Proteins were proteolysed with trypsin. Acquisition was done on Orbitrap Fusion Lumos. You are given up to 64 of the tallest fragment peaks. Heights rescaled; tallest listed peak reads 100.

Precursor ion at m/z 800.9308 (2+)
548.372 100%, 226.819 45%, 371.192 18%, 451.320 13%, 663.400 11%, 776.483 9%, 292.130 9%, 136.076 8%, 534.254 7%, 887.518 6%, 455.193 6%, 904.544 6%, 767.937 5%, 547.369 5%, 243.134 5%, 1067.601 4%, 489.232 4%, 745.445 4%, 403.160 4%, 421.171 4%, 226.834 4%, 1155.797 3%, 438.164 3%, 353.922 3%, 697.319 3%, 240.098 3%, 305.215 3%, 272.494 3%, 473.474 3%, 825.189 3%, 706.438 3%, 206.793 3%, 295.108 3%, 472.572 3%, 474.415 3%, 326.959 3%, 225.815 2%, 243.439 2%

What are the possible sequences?
* LEQYYQIDPK[+304.2071] - 99%

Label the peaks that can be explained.
451.32 is y1; 548.37 is y2; 663.40 is y3; 776.48 is y4; 904.54 is y5; 1067.60 is y6; 243.13 is b2; 371.19 is b3; 534.25 is b4; 697.32 is b5; 887.52 is y5-17; 292.13 is internal-QY; 403.16 is internal-EQY-18; 421.17 is internal-EQY; 455.19 is internal-QYY; 136.08 is imm(Y); 305.22 is whole tag

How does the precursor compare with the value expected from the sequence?
With a calculated m/z of 800.9307, the error comes to +0.1 ppm.